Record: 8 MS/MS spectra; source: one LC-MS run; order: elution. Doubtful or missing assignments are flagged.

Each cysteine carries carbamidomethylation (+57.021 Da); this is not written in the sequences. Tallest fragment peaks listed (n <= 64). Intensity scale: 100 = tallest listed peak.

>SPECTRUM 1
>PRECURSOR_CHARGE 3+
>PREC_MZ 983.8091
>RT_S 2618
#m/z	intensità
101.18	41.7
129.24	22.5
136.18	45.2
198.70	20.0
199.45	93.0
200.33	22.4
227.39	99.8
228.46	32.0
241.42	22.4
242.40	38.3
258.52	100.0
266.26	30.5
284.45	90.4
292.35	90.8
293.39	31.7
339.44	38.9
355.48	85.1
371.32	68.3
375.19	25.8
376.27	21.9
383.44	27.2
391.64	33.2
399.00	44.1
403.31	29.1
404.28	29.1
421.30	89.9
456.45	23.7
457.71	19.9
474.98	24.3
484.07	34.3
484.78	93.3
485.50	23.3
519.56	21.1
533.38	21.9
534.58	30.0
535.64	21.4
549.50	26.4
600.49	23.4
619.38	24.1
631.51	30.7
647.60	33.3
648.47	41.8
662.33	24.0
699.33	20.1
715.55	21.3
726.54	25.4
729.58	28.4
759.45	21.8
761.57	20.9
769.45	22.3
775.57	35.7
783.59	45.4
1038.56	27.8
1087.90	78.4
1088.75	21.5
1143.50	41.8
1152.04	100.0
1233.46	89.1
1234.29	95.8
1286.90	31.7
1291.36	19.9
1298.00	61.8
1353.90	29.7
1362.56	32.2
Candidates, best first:
#1 ILQEYQVQYTPQ[Deamidated]GDSDDGKGNQTVHK: speculative
#2 ILQEYQVQ[Deamidated]YTPQGDSDDGKGNQTVHK: speculative
#3 ILQEYQVQYTPQGDSDDGKGNQTVHK as its M+1 isotope: speculative
Identified fragments (top candidate): 129.24 y1-H2O+; 136.18 Y immonium; 199.45 a2+; 227.39 b2+; 266.26 y2-H2O+; 284.45 y2+; 355.48 b3+; 383.44 y3+; 456.45 y8++ or a4+; 647.60 b5+; 726.54 y6+; 729.58 y14++; 775.57 b6+ or b13++; 783.59 y7+; 1038.56 y19++; 1152.04 y21++; 1233.46 y22++ or b22++; 1362.56 y24++

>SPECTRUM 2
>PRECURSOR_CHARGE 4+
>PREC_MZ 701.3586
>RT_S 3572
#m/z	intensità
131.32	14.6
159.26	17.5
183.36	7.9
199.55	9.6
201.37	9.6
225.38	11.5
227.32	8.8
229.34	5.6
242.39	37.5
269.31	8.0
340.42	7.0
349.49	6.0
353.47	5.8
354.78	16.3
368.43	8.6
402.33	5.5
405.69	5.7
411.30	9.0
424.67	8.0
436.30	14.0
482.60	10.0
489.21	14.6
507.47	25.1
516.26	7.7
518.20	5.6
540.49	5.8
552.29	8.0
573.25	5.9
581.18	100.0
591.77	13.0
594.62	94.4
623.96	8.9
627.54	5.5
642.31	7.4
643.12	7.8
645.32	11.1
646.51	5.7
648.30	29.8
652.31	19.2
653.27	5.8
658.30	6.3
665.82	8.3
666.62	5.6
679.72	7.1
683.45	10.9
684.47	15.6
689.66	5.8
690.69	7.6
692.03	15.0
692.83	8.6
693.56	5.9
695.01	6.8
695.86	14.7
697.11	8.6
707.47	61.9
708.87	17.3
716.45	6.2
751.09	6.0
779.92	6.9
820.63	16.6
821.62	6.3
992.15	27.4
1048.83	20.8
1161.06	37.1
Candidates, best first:
#1 LPGHAGSIN[Deamidated]EVAFHPDEPIILSASSDK: fair
#2 LPGHAGSINEVAFHPDEPIILSASSDK as its M+1 isotope: speculative
Identified fragments (top candidate): 183.36 a2+; 349.49 y3+; 436.30 y4+; 507.47 y5+; 591.77 b17+++; 594.62 y6+; 648.30 b13++; 697.11 precursor-H2O++++; 707.47 y7+; 820.63 y8+; 821.62 y8+ isotope; 992.15 b19++; 1048.83 b20++

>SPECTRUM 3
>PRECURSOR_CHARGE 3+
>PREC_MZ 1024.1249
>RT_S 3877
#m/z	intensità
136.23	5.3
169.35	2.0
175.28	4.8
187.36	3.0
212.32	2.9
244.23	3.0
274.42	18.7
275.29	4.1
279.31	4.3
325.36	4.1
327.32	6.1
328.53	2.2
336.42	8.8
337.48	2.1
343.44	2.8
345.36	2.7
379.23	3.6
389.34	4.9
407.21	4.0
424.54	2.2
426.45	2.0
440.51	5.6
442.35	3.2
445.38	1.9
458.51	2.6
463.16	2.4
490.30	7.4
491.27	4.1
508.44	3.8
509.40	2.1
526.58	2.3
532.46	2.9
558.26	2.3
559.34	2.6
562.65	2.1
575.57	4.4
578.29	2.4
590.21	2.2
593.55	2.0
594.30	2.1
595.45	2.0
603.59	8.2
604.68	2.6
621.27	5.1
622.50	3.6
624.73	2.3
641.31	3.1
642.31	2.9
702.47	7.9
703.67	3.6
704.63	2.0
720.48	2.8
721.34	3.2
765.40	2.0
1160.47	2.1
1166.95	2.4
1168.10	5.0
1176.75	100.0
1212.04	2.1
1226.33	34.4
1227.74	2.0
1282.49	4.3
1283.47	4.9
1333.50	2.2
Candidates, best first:
#1 YDGATIVPGDQGADYQHFIQQCTDDVR as its M+1 isotope: tentative
#2 YDGATIVPGDQGADYQHFIQQ[Deamidated]CTDDVR: speculative
#3 YDGATIVPGDQGADYQHFIQ[Deamidated]QCTDDVR: speculative
Identified fragments (top candidate): 175.28 y1+; 274.42 y2+; 279.31 b2+; 336.42 b3+; 407.21 b4+; 490.30 b5-H2O+; 508.44 b5+; 603.59 b6-H2O+ or y14-NH3+++; 702.47 b7-H2O+; 720.48 b7+; 765.40 y6+; 1227.74 b13-H2O+

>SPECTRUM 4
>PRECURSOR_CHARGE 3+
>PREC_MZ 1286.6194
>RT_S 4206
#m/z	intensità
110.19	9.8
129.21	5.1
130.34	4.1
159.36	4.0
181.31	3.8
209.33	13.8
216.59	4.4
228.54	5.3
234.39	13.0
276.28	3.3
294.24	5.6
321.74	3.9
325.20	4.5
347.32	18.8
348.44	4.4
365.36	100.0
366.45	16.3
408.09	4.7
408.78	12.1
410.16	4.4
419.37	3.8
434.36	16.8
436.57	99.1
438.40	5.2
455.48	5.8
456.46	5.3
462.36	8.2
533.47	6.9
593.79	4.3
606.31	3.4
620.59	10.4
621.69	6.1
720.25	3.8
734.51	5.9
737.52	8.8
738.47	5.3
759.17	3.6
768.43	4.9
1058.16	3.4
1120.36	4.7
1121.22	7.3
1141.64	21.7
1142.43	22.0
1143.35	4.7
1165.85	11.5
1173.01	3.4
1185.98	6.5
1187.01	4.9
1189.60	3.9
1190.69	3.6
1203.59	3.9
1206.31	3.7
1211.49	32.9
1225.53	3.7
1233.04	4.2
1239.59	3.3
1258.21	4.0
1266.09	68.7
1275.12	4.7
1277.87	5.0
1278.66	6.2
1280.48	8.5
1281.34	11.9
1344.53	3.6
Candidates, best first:
#1 VQHAPPEMGPQPSAEASWQFFM[Oxidation]SDKPLN[Deamidated]LSVSLSK: tentative
#2 VQHAPPEM[Oxidation]GPQPSAEASWQFFMSDKPLN[Deamidated]LSVSLSK: speculative
Identified fragments (top candidate): 110.19 H immonium; 129.21 y1-H2O+; 159.36 W immonium; 234.39 y2+; 347.32 y3+; 365.36 b3+; 366.45 b3+ isotope; 419.37 b4-NH3+; 434.36 y4+; 436.57 b4+; 620.59 y6+

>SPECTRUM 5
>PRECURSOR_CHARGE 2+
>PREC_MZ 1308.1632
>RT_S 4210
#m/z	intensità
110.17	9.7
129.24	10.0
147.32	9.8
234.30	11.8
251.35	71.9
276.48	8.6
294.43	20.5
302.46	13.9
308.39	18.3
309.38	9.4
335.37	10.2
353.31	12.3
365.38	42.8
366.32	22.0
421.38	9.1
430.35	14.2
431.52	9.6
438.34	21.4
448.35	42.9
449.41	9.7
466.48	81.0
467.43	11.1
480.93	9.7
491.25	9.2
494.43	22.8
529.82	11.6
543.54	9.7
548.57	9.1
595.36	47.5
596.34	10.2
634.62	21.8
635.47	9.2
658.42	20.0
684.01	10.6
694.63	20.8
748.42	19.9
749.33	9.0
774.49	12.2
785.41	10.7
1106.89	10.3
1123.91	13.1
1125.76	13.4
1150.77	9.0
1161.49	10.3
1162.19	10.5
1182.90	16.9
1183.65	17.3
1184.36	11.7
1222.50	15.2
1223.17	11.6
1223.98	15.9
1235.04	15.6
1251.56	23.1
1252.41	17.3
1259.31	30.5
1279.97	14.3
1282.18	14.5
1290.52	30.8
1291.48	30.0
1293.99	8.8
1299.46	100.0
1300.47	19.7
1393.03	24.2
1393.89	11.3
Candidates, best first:
#1 LHGGTPANFLDVGGGATVQQVTEAFK as its M+1 isotope: fair
Identified fragments: 110.17 H immonium; 129.24 y1-H2O+; 147.32 y1+; 251.35 b2+; 276.48 y2-H2O+; 294.43 y2+; 308.39 b3+; 365.38 y3+ or b4+; 438.34 a5+; 448.35 b5-H2O+; 449.41 b5-H2O+ isotope; 466.48 b5+; 467.43 b5+ isotope; 494.43 y4+; 595.36 y5+; 596.34 y5+ isotope; 634.62 b7+; 635.47 b7+ isotope; 694.63 y6+; 748.42 b8+; 749.33 b8+ isotope; 1106.89 b11-NH3+; 1123.91 b11+; 1125.76 y22++ or b23++; 1150.77 y10+; 1161.49 b24++; 1182.90 y24++; 1235.04 b25++; 1251.56 y25++; 1279.97 b13+; 1393.03 y14+

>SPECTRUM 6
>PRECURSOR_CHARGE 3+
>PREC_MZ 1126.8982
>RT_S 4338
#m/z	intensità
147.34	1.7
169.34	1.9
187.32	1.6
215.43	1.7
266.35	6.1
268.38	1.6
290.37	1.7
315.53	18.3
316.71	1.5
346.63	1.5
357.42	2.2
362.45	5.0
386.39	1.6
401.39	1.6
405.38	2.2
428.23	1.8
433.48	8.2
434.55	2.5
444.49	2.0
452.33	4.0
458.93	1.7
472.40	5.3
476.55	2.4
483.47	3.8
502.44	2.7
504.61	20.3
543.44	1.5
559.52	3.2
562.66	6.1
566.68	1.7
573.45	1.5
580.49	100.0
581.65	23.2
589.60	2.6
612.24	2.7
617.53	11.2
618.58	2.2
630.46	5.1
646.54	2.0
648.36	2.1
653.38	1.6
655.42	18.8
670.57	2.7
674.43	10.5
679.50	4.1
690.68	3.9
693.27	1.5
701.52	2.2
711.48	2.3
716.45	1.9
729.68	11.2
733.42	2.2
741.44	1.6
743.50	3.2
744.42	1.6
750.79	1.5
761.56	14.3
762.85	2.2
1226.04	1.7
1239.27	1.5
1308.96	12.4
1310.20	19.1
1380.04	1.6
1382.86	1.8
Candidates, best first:
#1 DVFAALGSPAPATGASGQASELAPSTADSAVPPAPAK as its M+1 isotope: fair
#2 DVFAALGSPAPATGASGQ[Deamidated]ASELAPSTADSAVPPAPAK: speculative
Identified fragments (top candidate): 315.53 y3+; 362.45 b3+; 405.38 a4+; 433.48 b4+; 434.55 b4+ isotope; 483.47 y5+; 504.61 b5+; 562.66 y6-H2O+; 580.49 y6+; 581.65 y6+ isotope; 589.60 a6+; 617.53 b6+; 618.58 b6+ isotope; 674.43 b7+; 679.50 y7+; 690.68 y15++; 743.50 b8-H2O+; 744.42 b8-H2O+ isotope; 761.56 b8+; 1308.96 y14+

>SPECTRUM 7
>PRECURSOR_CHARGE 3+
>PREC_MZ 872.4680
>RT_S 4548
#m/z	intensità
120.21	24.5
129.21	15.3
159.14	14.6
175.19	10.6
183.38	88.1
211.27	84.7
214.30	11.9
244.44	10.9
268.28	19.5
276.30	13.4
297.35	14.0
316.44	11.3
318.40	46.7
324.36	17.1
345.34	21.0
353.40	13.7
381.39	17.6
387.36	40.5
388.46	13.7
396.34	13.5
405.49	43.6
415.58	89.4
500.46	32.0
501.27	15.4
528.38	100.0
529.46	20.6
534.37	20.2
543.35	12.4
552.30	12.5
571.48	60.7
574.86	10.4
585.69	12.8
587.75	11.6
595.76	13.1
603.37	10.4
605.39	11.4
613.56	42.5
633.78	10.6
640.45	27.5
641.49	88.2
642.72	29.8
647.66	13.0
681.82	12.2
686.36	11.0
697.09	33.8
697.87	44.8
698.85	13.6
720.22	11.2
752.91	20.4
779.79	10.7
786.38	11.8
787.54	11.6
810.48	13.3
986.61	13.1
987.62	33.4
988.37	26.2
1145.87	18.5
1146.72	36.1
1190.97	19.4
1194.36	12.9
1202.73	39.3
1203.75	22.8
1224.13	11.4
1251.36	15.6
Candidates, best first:
#1 IPIGFIPLGQTSSLSHTLFAESGNK as its M+1 isotope: good
Calculated mass: 2613.3803 Da
Intensity explained: 44%
Identified fragments: 120.21 F immonium; 129.21 y1-H2O+; 183.38 a2+; 211.27 b2+; 318.40 y3+; 324.36 b3+; 353.40 a4+; 381.39 b4+; 405.49 y4+; 500.46 a5+; 528.38 b5+; 529.46 b5+ isotope; 534.37 y5+; 605.39 y6+; 641.49 b6+; 647.66 b13-H2O++; 987.62 y19++; 1202.73 y23++; 1251.36 y24++

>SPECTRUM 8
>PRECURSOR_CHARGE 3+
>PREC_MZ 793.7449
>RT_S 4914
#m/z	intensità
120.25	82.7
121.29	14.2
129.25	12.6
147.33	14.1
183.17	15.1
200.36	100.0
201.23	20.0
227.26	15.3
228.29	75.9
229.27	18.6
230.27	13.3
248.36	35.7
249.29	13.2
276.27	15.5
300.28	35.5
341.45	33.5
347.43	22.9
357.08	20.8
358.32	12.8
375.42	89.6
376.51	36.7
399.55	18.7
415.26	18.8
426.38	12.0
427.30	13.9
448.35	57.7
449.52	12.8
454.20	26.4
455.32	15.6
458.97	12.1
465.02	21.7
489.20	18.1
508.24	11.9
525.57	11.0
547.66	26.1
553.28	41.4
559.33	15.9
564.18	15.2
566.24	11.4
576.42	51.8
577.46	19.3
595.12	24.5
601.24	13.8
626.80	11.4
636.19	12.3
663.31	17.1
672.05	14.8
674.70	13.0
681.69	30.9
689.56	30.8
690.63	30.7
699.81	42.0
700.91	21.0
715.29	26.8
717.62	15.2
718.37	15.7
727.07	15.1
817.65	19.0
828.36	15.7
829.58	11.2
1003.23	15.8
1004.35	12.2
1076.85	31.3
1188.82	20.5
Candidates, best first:
#1 NLFPENLVQACFQQIQTVTK as its M+1 isotope: good
Calculated mass: 2377.2100 Da
Intensity explained: 45%
Identified fragments: 120.25 F immonium; 129.25 y1-H2O+; 147.33 y1+; 200.36 a2+; 228.29 b2+; 248.36 y2+; 347.43 y3+; 375.42 b3+; 448.35 y4+; 449.52 y4+ isotope; 564.18 b10++; 576.42 y5+; 577.46 y5+ isotope; 601.24 b5+; 626.80 y10++; 689.56 y6+; 715.29 b6+; 717.62 b12++ or y12-H2O++; 817.65 y7+; 828.36 b7+

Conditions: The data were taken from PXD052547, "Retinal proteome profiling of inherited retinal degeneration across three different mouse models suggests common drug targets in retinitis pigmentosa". The biological material was derived from Mus musculus. The study profiles the retinal proteome of three inherited retinal degeneration mouse models (rd10, RhoP23H/WT and Rpe65 knockout) against age- and sex-matched wild-type mice to find shared disease pathways and drug targets in retinitis pigmentosa. Cohorts were raised at two institutions and measured in three facilities with data-dependent or data-independent acquisition. The runs here are P23H heterozygous retinas from one data-dependent acquisition cohort. Sample details: material: retina; genotype: RhoP23H/WT heterozygous; health: retinitis pigmentosa model (autosomal dominant). Cleavage enzyme: trypsin. Spectra were acquired by HCD fragmentation; the instrument was Orbitrap Fusion Lumos. Fragments were measured at unit resolution, so match them within 0.5 m/z.